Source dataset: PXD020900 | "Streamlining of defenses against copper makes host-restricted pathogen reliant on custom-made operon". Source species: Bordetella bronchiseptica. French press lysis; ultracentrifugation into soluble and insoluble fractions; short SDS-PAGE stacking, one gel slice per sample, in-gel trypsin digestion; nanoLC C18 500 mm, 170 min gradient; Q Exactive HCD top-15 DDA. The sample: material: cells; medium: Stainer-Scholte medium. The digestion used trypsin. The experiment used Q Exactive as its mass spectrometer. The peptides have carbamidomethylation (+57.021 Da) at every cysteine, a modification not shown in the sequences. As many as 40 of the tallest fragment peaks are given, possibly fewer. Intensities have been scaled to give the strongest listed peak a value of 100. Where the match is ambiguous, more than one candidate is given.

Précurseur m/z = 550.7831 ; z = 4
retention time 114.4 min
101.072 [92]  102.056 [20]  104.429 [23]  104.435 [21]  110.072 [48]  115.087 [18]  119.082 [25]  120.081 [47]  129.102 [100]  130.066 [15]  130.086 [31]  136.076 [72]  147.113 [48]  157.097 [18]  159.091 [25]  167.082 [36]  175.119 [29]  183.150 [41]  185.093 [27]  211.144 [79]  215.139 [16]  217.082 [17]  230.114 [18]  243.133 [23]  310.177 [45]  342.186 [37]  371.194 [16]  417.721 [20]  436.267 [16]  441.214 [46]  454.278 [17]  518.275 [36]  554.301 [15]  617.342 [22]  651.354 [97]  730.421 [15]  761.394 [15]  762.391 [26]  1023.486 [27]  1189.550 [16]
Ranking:
1. KLGHNEQDTPSLTQPLMYK (confidence 90%)
Mods: none
Precursor mass error: +1.8 ppm
Source protein: oxoglutarate dehydrogenase (succinyl-transferring) (sucA, A0ABR4RIU2)
Residues whose order the peaks leave open: K1-H4, N5-T9, P10-Q14
Peaks accounted for: 101.072: Imm-Q, 102.056: Imm-E, 110.072: Imm-H, 129.102: y1-H2O, 130.086: y1-NH3, 136.076: Imm-Y, 147.113: y1, 310.177: y2, 342.186: int(PLM), 436.267: b4, 441.214: y3, 554.301: y4, 651.354: y5, 762.391: y6-NH3, 1023.486: b9, 1189.550: b11-H2O